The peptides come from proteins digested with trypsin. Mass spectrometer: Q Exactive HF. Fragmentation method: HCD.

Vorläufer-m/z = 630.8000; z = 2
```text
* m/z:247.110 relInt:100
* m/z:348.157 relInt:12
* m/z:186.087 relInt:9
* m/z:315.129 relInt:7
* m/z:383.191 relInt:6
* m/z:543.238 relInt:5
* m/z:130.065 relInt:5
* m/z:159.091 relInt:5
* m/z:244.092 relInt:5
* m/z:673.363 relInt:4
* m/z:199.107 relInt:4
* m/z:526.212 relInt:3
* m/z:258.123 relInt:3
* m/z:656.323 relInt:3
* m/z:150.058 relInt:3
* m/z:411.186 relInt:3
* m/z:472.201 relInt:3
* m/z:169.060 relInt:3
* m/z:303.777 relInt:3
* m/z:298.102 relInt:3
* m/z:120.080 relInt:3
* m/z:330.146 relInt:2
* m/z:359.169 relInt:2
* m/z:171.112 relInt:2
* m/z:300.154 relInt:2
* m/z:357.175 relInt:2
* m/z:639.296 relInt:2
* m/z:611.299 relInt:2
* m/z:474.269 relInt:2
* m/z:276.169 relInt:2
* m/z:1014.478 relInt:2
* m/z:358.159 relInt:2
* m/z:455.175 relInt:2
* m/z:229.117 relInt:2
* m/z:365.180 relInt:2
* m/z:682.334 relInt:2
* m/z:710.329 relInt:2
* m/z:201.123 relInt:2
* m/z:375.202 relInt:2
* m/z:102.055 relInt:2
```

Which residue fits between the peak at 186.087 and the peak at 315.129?
The gap is 129.042, which matches glutamate (E), residue mass 129.043.

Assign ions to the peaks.
y(2): 247.110
y(3): 348.157
b(2): 186.087
b(3): 315.129
b(5): 543.238
immonium W: 159.091
int NE: 244.092
int TP: 199.107
b(5)-NH3: 526.212
int AW: 258.123
b(6): 656.323
y(1): 150.058
b(4)-NH3: 411.186
int NELD: 472.201
b(2)-NH3: 169.060
b(3)-NH3: 298.102
y(3)-H2O: 330.146
int AWT: 359.169
int TP-CO: 171.112
int DIA: 300.154
int NEL: 357.175
b(6)-NH3: 639.296
b(9): 1014.478
int ELD: 358.159
int LD: 229.117
b(7)-NH3: 710.329
int LD-CO: 201.123
immonium E: 102.055

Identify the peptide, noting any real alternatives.
ANELDIAWTPM
Probability: 0.98
Lower-ranked matches: none close

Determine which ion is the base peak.
mz=247.110; ion=y(2); description=the last 2 residues (PM), charge 1+

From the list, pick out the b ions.
b2, b3, b5, b6 and b9.